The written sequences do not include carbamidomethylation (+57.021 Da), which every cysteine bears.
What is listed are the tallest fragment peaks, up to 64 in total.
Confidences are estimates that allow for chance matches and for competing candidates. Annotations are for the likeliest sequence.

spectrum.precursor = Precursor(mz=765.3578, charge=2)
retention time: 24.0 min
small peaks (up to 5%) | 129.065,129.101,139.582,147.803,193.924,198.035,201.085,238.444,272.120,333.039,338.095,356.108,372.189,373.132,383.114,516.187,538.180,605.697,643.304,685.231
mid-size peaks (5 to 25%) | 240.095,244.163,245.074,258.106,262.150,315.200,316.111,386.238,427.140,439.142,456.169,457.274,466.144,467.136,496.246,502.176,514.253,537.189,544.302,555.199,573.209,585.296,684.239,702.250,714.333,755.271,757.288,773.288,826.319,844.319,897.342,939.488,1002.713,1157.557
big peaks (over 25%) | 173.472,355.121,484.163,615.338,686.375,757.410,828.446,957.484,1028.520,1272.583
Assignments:
129.10: y1-H2O
201.09: EA internal
240.10: b2-H2O
244.16: y2
245.07: DE internal
258.11: b2
272.12: AEA internal
315.20: y3
316.11: DEA internal
355.12: b3-H2O
356.11: b3-NH3
373.13: b3
386.24: y4
457.27: y5
484.16: b4-H2O
502.18: b4
544.30: y6
555.20: b5-H2O
573.21: b5
615.34: y7
684.24: b6-H2O
685.23: b6-NH3
686.38: y8
702.25: b6
755.27: b7-H2O
757.41: y9
773.29: b7
826.32: b8-H2O
828.45: y10
844.32: b8
897.34: b9-H2O
939.49: y11-H2O
957.48: y11
1028.52: y12
1157.56: y13
1272.58: y14
Plausible peptides:
- EQDEAEAAAASAAAPK | very high
Molecular formula: C62H100N18O27; Monoisotopic mass: 1528.7005 Da; Cleavages seen: 13 of 15; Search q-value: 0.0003; Protein: Fe-S cluster assembly protein dre2 (dre2, B6JVP0); Protein's organism: Schizosaccharomyces japonicus; Measured neutral mass: 1528.701 Da

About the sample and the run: The sample analysed here came from Schizosaccharomyces japonicus. Recorded for this sample: material: vegetative cells; genotype: Pab2-TurboID fusion; treatment: bait: Pab2-TurboID proximity labeling; extract: streptavidin enrichment of biotinylated proteins. Enzyme used for proteolysis: trypsin. Instrument = Orbitrap Fusion; fragmentation = HCD.